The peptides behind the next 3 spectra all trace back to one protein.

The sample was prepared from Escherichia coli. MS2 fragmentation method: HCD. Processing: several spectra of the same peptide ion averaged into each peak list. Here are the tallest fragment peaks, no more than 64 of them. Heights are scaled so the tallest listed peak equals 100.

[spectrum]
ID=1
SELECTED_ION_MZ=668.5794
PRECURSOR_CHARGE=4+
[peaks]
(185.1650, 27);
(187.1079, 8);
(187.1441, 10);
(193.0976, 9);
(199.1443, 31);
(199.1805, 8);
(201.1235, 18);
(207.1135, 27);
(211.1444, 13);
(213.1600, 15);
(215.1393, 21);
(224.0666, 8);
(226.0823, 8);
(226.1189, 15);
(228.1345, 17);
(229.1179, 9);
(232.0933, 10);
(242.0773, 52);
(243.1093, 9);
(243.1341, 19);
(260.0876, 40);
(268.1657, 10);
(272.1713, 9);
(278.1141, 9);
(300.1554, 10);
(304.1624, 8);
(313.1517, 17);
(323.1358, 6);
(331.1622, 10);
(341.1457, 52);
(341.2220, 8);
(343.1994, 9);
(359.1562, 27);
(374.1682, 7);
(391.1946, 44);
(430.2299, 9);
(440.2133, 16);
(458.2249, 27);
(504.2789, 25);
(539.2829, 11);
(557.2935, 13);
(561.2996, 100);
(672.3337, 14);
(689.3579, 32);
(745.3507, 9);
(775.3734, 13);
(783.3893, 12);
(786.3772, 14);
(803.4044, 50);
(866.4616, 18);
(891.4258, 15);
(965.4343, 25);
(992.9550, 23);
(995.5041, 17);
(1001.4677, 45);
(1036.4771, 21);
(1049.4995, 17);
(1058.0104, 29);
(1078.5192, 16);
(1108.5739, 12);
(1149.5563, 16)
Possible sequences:
- DGSVVVLGYTDRIGSDAYNQGLSER, 0.99
Annotation:
304.1624 y2
391.1946 y3
504.2789 y4
561.2996 y5
689.3579 y6
803.4044 y7
783.3893 y14^2
891.4258 y16^2
1001.4677 y18^2
1058.0104 y19^2
260.0876 b3
359.1562 b4
458.2249 b5
557.2935 b6
374.1682 y3-17
672.3337 y6-17
786.3772 y7-17
992.9550 y18-17^2
1049.4995 y19-17^2
242.0773 b3-18
341.1457 b4-18
440.2133 b5-18
539.2829 b6-18
232.0933 a3
331.1622 a4
430.2299 a5
185.1650 internal-VL-28
187.1079 internal-SV
199.1443 internal-VV
201.1235 internal-LS
213.1600 internal-VL
243.1093 internal-NQ
278.1141 internal-YN
343.1994 internal-GSVV

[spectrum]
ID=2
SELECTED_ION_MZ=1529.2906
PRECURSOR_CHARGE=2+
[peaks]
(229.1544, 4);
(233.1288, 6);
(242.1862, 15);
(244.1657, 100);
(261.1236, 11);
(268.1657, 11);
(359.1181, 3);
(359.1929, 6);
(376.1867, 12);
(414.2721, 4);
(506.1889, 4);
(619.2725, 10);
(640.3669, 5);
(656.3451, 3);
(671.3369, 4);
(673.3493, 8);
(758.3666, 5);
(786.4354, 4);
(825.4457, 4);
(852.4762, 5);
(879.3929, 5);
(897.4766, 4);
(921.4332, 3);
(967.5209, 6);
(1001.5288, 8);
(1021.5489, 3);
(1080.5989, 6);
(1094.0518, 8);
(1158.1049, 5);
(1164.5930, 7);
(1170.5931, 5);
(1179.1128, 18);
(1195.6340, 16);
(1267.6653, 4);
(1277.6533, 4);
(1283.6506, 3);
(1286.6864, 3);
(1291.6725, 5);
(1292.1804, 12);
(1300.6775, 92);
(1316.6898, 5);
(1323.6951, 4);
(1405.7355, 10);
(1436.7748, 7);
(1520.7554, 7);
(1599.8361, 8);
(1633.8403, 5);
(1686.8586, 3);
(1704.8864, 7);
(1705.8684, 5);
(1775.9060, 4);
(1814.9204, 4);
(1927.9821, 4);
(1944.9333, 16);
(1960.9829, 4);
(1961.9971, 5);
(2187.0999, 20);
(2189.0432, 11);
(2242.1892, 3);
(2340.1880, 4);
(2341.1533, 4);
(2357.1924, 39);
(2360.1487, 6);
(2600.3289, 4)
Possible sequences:
- ATLKPEGQAALDQLYSQLSNLDPKDGSVV, 0.99
Annotation:
414.2721 b4
640.3669 b6
825.4457 b8
967.5209 b10
1080.5989 b11
1195.6340 b12
1323.6951 b13
1436.7748 b14
1599.8361 b15
1686.8586 b16
1814.9204 b17
1927.9821 b18
2242.1892 b21
2357.1924 b22
1179.1128 b22^2
1291.6725 b24^2
1960.9829 y18-17
268.1657 b3-18
2340.1880 b22-17
1170.5931 b22-17^2
1520.7554 p-17^2
1292.1804 b24^2 13C
1961.9971 y18-17 13C
2341.1533 b22-17 13C

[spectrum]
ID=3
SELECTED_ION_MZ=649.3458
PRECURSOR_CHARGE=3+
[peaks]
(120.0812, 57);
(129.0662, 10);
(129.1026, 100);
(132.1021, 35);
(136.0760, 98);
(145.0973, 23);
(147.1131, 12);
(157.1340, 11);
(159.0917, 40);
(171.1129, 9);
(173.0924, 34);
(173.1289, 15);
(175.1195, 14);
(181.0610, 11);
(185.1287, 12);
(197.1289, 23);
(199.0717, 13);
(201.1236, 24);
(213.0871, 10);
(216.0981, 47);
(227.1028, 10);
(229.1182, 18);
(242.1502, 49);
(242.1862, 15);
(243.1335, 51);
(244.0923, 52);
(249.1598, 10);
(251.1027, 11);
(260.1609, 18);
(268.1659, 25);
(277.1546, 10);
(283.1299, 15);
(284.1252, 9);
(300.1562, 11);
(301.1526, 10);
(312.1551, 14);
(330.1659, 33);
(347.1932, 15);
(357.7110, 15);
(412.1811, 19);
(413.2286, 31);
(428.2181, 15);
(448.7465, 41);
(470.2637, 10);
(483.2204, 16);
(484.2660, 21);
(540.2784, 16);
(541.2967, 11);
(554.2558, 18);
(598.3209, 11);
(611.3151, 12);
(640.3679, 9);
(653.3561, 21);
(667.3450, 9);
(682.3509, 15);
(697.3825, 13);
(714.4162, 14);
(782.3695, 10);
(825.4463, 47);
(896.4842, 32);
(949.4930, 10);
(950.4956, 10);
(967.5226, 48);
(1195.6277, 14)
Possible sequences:
- ATLKPEGQAALDQLYSQL, 0.99
Annotation:
132.1021 y1
260.1609 y2
347.1932 y3
173.0924 b2
640.3679 b6
697.3825 b7
825.4463 b8
413.2286 b8^2
896.4842 b9
448.7465 b9^2
967.5226 b10
484.2660 b10^2
1195.6277 b12
598.3209 b12^2
242.1502 y2-18
243.1335 y2-17
330.1659 y3-17
268.1659 b3-18
950.4956 b10-17
145.0973 a2
157.1340 internal-AL-28
185.1287 internal-AL
201.1236 internal-LD-28
216.0981 internal-SQ
227.1028 internal-PE
229.1182 internal-LD
242.1862 internal-LK
244.0923 internal-DQ
249.1598 internal-LY-28
251.1027 internal-YS
277.1546 internal-LY
284.1252 internal-PEG
300.1562 internal-ALD
412.1811 internal-PEGQ
428.2181 internal-ALDQ
470.2637 internal-LDQL
483.2204 internal-PEGQA
554.2558 internal-PEGQAA
136.0760 immonium Y

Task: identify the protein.
Outer membrane protein A (ompA, P0A910).

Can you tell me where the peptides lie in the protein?
ATLKPEGQAALDQLYSQL (228-245), ATLKPEGQAALDQLYSQLSNLDPKDGSVV (228-256), DGSVVVLGYTDRIGSDAYNQGLSER (252-276).

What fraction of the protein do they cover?
The covered part amounts to 49 of 346 residues (14%).